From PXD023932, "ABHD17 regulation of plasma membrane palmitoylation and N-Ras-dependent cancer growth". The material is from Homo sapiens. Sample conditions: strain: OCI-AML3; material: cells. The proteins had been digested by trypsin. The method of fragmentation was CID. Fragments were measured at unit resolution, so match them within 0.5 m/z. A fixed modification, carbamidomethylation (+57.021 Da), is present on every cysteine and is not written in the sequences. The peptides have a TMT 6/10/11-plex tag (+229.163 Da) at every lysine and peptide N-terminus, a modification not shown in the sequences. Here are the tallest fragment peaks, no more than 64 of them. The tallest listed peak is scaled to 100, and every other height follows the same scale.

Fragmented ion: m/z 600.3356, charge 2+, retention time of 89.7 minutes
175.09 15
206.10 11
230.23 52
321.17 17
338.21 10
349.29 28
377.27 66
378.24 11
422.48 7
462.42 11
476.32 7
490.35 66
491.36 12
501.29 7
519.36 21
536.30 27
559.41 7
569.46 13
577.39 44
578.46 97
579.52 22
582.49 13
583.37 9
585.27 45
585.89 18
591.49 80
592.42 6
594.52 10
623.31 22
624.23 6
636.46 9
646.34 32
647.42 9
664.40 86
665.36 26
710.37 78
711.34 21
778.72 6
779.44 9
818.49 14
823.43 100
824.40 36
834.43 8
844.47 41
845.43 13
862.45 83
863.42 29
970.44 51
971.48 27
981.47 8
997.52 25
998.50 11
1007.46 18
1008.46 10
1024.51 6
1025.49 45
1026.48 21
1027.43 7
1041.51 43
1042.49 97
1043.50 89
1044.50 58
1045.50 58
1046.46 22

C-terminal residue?
Arginine, written R.

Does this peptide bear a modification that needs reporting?
No, there is none to report.

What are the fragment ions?
175.09 → y1
338.21 → y2
536.30 → y4
623.31 → y5
710.37 → y6
823.43 → y7
377.27 → b1
490.35 → b2
577.39 → b3
664.40 → b4
862.45 → b6
1025.49 → b7
321.17 → y2-NH3
559.41 → b3-H2O
844.47 → b6-H2O
349.29 → a1
462.42 → a2
636.46 → a4
591.49 → parent-H2O++
378.24 → b1 isotope
491.36 → b2 isotope
624.23 → y5 isotope
665.36 → b4 isotope
711.34 → y6 isotope
824.40 → y7 isotope
845.43 → b6-H2O isotope
863.42 → b6 isotope
1026.48 → b7 isotope

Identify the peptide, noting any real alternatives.
FLSSPTYR
Confidence: 99%

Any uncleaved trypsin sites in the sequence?
None.

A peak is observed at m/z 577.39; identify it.
Assignment for m/z 577.39: b3, i.e. the first 3 residues (FLS), charge 1+.

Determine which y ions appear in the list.
y1, y2, y4, y5, y6 and y7.

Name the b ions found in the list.
b1, b2, b3, b4, b6 and b7.